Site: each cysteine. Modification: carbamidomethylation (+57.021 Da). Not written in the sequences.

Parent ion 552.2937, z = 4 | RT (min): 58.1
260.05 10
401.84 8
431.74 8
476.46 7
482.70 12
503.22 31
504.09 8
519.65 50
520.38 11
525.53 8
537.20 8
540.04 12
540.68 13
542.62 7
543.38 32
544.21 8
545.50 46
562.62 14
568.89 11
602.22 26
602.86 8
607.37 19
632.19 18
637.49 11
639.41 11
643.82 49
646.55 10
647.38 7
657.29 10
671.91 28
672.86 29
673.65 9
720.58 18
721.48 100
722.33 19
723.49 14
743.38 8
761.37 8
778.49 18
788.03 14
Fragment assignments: y2+ +LK = 260.05; y5+ +GAD = 503.22; y6+ +E = 632.19; y7+ +E = 761.37; y8++ +T = 431.74; b12++ = 637.49; b13++ +A = 672.86; b15++ +TE = 788.03; b16+++ +E = 568.89; y7-H2O+ = 743.38; b10-H2O++ or y11-H2O++ = 543.38; y5+ M+1 = 504.09
Assignment: IHAPLFSHISGIATEEGADLK
Chance of being right: 90%
Formula: C99H156N26O31
Monoisotopic mass: 2205.1430 Da
Precursor mass error: +1.2 ppm
Bond coverage: 6 of 20
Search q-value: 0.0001
Residues the ladder does not order: I1-I12, G17-D19, L20-K21

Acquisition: Digestion of the proteins employed trypsin. MS/MS fragmentation: CID. Fragment tolerance: 0.5 m/z.